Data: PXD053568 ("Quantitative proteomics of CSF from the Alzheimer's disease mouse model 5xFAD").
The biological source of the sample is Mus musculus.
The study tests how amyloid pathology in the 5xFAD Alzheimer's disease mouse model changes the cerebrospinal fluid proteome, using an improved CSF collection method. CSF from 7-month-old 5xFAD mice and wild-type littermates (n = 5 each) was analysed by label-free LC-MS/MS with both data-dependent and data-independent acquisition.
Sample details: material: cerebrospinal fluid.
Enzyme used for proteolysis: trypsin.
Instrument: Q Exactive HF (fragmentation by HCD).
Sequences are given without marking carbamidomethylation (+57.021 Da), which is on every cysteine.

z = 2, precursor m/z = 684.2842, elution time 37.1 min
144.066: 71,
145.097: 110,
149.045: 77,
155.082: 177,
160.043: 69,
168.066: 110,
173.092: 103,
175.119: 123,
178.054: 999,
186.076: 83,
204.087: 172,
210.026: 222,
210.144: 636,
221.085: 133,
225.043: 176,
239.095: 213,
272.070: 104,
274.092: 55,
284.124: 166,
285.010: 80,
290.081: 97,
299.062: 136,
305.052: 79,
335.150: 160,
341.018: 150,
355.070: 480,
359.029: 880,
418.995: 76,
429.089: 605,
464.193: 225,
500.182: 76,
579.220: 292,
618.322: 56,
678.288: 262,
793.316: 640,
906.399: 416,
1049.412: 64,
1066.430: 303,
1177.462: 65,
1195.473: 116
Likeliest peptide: ATECLDVDECR
ID confidence: secure, 99%
Chemical formula: C52H86N16O23S2
Calculated monoisotopic mass: 1366.5493 Da
Precursor error: +3.3 ppm
Bond coverage: 9 of 10
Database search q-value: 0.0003
Taxon: Mus musculus
Precursor neutral mass: 1366.554 Da
Fragment annotation:
144.066: 71 [none],
145.097: 110 [a(2)],
149.045: 77 [none],
155.082: 177 [b(2)-H2O],
160.043: 69 [none],
168.066: 110 [none],
173.092: 103 [b(2)],
175.119: 123 [y(1)],
178.054: 999 [none],
186.076: 83 [none],
204.087: 172 [none],
210.026: 222 [none],
210.144: 636 [none],
221.085: 133 [none],
225.043: 176 [none],
239.095: 213 [none],
272.070: 104 [none],
274.092: 55 [none],
284.124: 166 [b(3)-H2O],
285.010: 80 [none],
290.081: 97 [none],
299.062: 136 [none],
305.052: 79 [none],
335.150: 160 [y(2)],
341.018: 150 [none],
355.070: 480 [none],
359.029: 880 [none],
418.995: 76 [none],
429.089: 605 [none],
464.193: 225 [y(3)],
500.182: 76 [none],
579.220: 292 [y(4)],
618.322: 56 [none],
678.288: 262 [y(5)],
793.316: 640 [y(6)],
906.399: 416 [y(7)],
1049.412: 64 [y(8)-NH3],
1066.430: 303 [y(8)],
1177.462: 65 [y(9)-H2O],
1195.473: 116 [y(9)]